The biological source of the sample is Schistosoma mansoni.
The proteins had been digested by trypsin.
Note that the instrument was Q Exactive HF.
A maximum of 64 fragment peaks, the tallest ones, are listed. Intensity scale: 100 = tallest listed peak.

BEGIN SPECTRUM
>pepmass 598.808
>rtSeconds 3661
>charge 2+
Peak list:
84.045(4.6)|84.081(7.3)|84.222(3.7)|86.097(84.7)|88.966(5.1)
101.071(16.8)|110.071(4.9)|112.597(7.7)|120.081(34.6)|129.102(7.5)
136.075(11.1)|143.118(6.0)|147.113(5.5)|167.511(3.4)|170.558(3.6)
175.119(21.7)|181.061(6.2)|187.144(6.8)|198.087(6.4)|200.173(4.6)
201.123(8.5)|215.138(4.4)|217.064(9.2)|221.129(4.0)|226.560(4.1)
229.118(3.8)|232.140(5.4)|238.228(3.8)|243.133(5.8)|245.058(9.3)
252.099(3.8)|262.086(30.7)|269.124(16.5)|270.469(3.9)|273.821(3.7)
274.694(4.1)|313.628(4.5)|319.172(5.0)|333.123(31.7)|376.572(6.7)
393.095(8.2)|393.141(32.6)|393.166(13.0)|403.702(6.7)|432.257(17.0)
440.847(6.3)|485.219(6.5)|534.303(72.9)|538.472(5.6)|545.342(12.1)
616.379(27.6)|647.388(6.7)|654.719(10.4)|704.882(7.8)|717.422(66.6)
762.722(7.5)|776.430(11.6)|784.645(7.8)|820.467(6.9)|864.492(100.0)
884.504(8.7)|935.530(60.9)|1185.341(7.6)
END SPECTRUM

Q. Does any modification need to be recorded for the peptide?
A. Yes: oxidation on M1.

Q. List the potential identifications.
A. M(ox)NAFTALLSGR
ID confidence: secure

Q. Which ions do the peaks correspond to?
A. 175.119 is y(1), 232.140 is y(2), 319.172 is y(3), 432.257 is y(4), 545.342 is y(5), 616.379 is y(6), 717.422 is y(7), 864.492 is y(8), 935.530 is y(9), 262.086 is b(2), 333.123 is b(3), 198.087 is b(2)-CH4SO, 245.058 is b(2)-NH3, 269.124 is b(3)-CH4SO, 201.123 is LS internal, 86.097 is imm. L/I, 120.081 is imm. F

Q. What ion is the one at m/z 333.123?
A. Assignment for m/z 333.123: b(3), i.e. the first 3 residues (MNA), charge 1+.

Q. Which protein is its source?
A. Phosphatidylinositol-4,5-bisphosphate 4-phosphatase (A0A3Q0KD87), residues 163 to 173 (not unique: other genes encoding it, 1).